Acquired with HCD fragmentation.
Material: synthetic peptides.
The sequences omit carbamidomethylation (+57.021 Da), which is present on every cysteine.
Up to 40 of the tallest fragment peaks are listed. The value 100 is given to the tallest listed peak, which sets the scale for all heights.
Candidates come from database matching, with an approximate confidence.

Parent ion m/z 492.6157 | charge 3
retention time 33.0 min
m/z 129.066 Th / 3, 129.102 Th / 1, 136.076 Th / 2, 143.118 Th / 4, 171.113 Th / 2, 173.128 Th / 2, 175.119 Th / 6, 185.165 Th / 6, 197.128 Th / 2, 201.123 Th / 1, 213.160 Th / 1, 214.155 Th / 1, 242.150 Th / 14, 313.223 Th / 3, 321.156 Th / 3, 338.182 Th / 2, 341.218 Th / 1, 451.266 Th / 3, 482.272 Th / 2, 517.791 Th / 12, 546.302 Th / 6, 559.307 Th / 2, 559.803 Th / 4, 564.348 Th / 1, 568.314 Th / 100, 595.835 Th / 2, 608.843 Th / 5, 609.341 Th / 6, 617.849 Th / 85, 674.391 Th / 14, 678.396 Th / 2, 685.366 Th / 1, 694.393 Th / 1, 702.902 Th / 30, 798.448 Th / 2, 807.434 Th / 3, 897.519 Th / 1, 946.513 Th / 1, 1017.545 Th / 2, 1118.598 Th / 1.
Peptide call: AGLVTARENLLYR (0.99)
Modified residues: none
Matched intensity: 96%
Cleavages seen: 12 of 12
Measured neutral mass: 1474.825 Da
Stretches of unproven order: none
Ions assigned:
* 129.066 = b2
* 136.076 = imm(Y)
* 143.118 = internal GL-CO
* 171.113 = internal GL
* 173.128 = internal VT-CO
* 175.119 = y1
* 185.165 = internal LV-CO
* 201.123 = internal VT
* 213.160 = internal LV
* 214.155 = a3
* 242.150 = b3
* 313.223 = a4
* 321.156 = y2-NH3
* 338.182 = y2
* 341.218 = b4
* 451.266 = y3
* 482.272 = y7++
* 517.791 = y8++
* 559.307 = y9-H2O++
* 559.803 = y9-NH3++
* 564.348 = y4
* 568.314 = y9++
* 608.843 = y10-H2O++
* 609.341 = y10-NH3++
* 617.849 = y10++
* 674.391 = y11++
* 678.396 = y5
* 694.393 = y12-NH3++
* 702.902 = y12++
* 798.448 = b8
* 807.434 = y6
* 946.513 = y7-NH3
* 1017.545 = y8-NH3
* 1118.598 = y9-NH3